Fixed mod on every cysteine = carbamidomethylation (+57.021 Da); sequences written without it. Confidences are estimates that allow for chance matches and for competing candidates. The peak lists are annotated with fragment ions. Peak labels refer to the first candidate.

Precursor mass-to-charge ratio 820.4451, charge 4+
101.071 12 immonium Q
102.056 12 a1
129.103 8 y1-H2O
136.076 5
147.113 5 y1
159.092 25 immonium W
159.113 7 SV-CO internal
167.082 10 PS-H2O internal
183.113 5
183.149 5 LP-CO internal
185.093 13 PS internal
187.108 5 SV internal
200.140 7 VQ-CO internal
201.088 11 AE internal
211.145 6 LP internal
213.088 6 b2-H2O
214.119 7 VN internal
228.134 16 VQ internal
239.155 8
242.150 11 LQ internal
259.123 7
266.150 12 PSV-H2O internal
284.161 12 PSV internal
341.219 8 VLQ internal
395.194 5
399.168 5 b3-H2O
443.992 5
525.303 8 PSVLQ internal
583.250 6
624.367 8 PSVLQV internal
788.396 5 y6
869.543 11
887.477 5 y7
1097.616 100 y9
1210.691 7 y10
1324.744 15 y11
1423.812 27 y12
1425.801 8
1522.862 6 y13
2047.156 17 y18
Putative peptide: ETWTTSVAEVQPSVLQVVNLPLVERPVCK
Reliability: strong, 90%
Monoisotopic mass: 3277.7380 Da
Share of listed intensity explained: 87%
Bond coverage: 9 of 28
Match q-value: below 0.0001
Observed mass: 3277.751 Da
Residues the ladder does not order: E1-Q11, P12-Q16, P21-L22, E24-C28

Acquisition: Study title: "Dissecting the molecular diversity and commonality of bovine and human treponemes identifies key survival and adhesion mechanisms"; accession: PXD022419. Sample conditions: material: cell pellet. The sample was digested using trypsin. Analysis was carried out on Q Exactive.